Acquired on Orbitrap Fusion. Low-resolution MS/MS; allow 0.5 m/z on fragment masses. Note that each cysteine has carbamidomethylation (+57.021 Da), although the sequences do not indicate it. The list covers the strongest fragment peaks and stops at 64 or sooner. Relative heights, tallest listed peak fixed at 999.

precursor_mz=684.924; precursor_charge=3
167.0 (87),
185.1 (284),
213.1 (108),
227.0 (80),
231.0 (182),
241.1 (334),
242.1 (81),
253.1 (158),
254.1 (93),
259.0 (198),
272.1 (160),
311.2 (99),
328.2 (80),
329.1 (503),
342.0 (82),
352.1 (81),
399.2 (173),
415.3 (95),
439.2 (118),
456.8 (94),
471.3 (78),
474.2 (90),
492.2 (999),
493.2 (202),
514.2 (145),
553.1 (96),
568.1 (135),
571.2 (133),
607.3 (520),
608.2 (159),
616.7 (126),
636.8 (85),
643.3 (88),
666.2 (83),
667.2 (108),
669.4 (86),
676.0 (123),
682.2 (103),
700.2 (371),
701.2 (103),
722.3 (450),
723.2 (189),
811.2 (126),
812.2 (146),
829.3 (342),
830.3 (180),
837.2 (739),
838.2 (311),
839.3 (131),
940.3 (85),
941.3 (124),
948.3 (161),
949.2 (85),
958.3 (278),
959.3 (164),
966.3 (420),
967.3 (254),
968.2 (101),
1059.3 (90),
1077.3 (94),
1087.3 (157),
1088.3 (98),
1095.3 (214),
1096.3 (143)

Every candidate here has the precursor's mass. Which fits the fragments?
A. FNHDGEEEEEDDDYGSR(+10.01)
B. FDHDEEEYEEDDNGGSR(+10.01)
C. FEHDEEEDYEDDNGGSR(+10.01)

It's A: FNHDGEEEEEDDDYGSR(+10.01). How many b and y ions match? 18 for A, 3 for B and 3 for C.

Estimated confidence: 99%
Assigned peaks:
  185.1 y1
  272.1 y2
  329.1 y3
  492.2 y4
  607.3 y5
  722.3 y6
  837.2 y7
  966.3 y8
  1095.3 y9
  399.2 b3
  514.2 b4
  571.2 b5
  700.2 b6
  829.3 b7
  415.3 b7 2+
  958.3 b8
  1087.3 b9
  666.2 b11 2+
  167.0 y1-H2O
  311.2 y3-H2O
  474.2 y4-H2O
  948.3 y8-H2O
  553.1 b5-H2O
  682.2 b6-H2O
  811.2 b7-H2O
  812.2 b7-NH3
  940.3 b8-H2O
  493.2 y4 isotope
  608.2 y5 isotope
  701.2 b6 isotope
  723.2 y6 isotope
  830.3 b7 isotope
  838.2 y7 isotope
  949.2 y8-H2O isotope
  959.3 b8 isotope
  967.3 y8 isotope
  1088.3 b9 isotope
  1096.3 y9 isotope